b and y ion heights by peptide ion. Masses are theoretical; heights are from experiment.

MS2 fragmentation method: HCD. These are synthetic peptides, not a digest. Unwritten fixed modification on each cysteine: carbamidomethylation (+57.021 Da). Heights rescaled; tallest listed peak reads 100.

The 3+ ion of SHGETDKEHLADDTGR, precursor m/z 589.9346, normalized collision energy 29
225.10 67 b2
282.12 5 b3
333.19 23 y3
411.16 5 b4
442.71 16 y8²⁺
448.22 11 y4
507.24 5 y9²⁺
511.22 11 b9²⁺
563.24 10 y5
567.76 13 b10²⁺
571.28 16 y10²⁺
603.28 2 b11²⁺
627.24 7 b6
628.80 3 y11²⁺
634.28 41 y6
660.79 5 b12²⁺
679.32 11 y12²⁺
718.31 8 b13²⁺
743.84 5 y13²⁺
747.36 26 y7
755.33 3 b7
772.35 100 y14²⁺
797.34 7 b15²⁺
884.42 11 y8
1013.46 7 y9

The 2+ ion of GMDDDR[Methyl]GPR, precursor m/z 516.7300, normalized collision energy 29
175.12 4 y1
189.07 4 b2
250.16 100 y4²⁺
304.10 3 b3
307.67 91 y5²⁺
329.19 14 y3
365.19 80 y6²⁺
422.70 43 y7²⁺
704.27 3 b6
858.34 4 b8

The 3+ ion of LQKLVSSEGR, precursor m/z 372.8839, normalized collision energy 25
175.12 3 y1
224.61 5 y4²⁺
232.14 28 y2
242.15 15 b2
268.13 7 y5²⁺
291.70 3 b5²⁺
361.18 26 y3
370.24 11 b3
438.25 32 y8²⁺
448.22 52 y4
483.33 18 b4
502.28 14 y9²⁺
535.25 100 y5
582.40 5 b5
634.32 24 y6
747.40 20 y7

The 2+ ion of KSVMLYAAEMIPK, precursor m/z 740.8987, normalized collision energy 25
244.17 100 y2
559.33 17 b5
722.39 8 b6
759.41 17 y7
922.47 33 y8
993.51 17 b9
1035.55 17 y9
1124.55 17 b10
1166.59 17 y10
1237.63 67 b11
1352.70 17 y12

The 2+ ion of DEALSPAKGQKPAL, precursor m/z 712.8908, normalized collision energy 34
132.10 1 y1
203.14 5 y2
245.08 81 b2
300.19 47 y3
316.11 100 b3
371.23 5 y7²⁺
406.75 2 y8²⁺
428.29 8 y4
429.20 12 b4
455.28 18 y9²⁺
498.80 13 y10²⁺
516.23 5 b5
555.34 4 y11²⁺
590.86 5 y12²⁺
611.82 2 b12²⁺
613.37 10 y6
741.46 9 y7
812.50 3 y8
869.44 2 b9
909.55 35 y9
996.58 19 y10
1109.67 3 y11
1125.59 10 b11
1180.70 2 y12

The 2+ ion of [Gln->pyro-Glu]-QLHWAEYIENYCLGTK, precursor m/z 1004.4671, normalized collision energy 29
147.11 6 y1
248.16 6 y2
305.18 21 y3
362.18 100 b3
418.27 14 y4
548.26 46 b4
549.27 12 y9²⁺
578.30 18 y5
619.30 37 b5
715.82 3 b11²⁺
741.36 9 y6
748.34 41 b6
855.40 14 y7
892.41 8 y14²⁺
911.40 23 b7
984.45 23 y8
1024.49 11 b8
1097.53 19 y9
1153.53 7 b9
1260.59 23 y10
1267.57 7 b10
1389.64 19 y11
1430.64 5 b11
1460.67 28 y12
1590.67 2 b12
1646.75 12 y13

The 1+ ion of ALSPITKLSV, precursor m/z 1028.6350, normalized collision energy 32
185.13 7 b2
205.12 3 y2
272.16 10 b3
318.20 2 y3
369.21 17 b4
446.30 32 y4
482.30 21 b5
547.34 44 y5
583.34 26 b6
711.44 21 b7
757.48 29 y7
824.52 100 b8
844.51 11 y8
911.56 28 b9

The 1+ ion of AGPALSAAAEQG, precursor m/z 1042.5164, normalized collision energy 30
204.10 28 y2
226.12 49 b3
297.16 71 b4
333.14 15 y3
410.24 73 b5
497.27 54 b6
546.25 12 y6
568.31 66 b7
639.35 100 b8
710.38 59 b9
839.43 48 b10
914.46 18 y10
967.48 19 b11

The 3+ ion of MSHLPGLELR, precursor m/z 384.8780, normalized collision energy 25
175.12 17 y1
235.12 2 b4²⁺
265.67 7 y4²⁺
283.64 1 b5²⁺
288.20 56 y2
312.15 6 b6²⁺
342.71 43 y6²⁺
356.14 45 b3
368.69 2 b7²⁺
417.25 100 y3
467.78 3 y8²⁺
469.22 38 b4
511.29 24 y9²⁺
530.33 21 y4
587.35 45 y5
623.30 39 b6
684.40 58 y6
736.38 6 b7
797.49 11 y7

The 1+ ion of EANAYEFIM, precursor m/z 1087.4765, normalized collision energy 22
386.17 13 b4
539.25 10 y4
549.23 36 b5
678.27 43 b6
702.32 11 y5
825.34 93 b7
938.43 100 b8

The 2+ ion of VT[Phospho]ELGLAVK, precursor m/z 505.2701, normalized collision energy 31
147.11 52 y1
246.18 27 y2
281.09 11 b2
317.22 38 y3
410.13 5 b3
430.30 13 y4
487.32 100 y5
600.41 95 y6
729.45 78 y7
910.46 10 y8